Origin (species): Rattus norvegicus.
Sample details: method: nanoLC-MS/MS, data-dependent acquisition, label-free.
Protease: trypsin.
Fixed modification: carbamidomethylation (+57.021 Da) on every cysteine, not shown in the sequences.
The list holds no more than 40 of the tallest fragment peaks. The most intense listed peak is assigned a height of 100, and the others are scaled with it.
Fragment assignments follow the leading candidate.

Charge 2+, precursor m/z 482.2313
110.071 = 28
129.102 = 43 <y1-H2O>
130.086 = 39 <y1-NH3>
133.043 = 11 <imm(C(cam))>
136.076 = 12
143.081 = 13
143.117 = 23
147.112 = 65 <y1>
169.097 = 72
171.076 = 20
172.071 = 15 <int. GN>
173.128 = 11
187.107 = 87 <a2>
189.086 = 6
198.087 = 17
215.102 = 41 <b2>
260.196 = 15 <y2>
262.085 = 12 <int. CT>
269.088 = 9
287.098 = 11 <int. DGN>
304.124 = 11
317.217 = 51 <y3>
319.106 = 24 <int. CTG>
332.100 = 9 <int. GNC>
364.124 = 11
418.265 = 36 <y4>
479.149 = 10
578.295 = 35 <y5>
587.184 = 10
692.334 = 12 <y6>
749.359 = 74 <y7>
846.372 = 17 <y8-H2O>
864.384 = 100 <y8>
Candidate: VDGNCTGIK (almost certain, 99%)
Theoretical neutral mass: 962.4491 Da
Error: -1.1 ppm
Share of listed intensity explained: 73%
Bond coverage: 8 of 8
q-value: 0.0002
Order not shown by the fragments: none